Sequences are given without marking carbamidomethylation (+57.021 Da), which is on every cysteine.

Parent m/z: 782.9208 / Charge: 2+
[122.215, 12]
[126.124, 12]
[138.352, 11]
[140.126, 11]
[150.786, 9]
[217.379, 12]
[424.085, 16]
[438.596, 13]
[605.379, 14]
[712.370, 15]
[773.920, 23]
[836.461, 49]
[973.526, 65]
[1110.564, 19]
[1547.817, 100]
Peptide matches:
- QVVQHHGQVIYTR - 0.90
Molecular formula: C69H109N23O19; Monoisotopic mass: 1563.8270 Da; Share of listed intensity explained: 41%; Bond coverage: 3 of 12; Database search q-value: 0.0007; Measured neutral mass: 1563.827 Da; Residues whose order the peaks leave open: Q1-Q4, G7-R13
Ion assignments:
[122.215, 12] <n/a>
[126.124, 12] <n/a>
[138.352, 11] <n/a>
[140.126, 11] <n/a>
[150.786, 9] <n/a>
[217.379, 12] <n/a>
[424.085, 16] <n/a>
[438.596, 13] <n/a>
[605.379, 14] <n/a>
[712.370, 15] <n/a>
[773.920, 23] <p-18^2>
[836.461, 49] <y7>
[973.526, 65] <y8>
[1110.564, 19] <y9>
[1547.817, 100] <n/a>

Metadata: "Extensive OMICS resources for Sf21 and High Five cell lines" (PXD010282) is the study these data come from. Organisms in this study: Spodoptera frugiperda and Trichoplusia ni. Conditions of this sample: strain: High Five; material: cells; extract: tryptic peptides, high pH reversed-phase prefractionated; method: MaxQuant Andromeda peak list, HCD FTMS. The peptides come from proteins digested with trypsin. Fragment peaks have been charge-reduced to 1+ wherever their charge could be determined.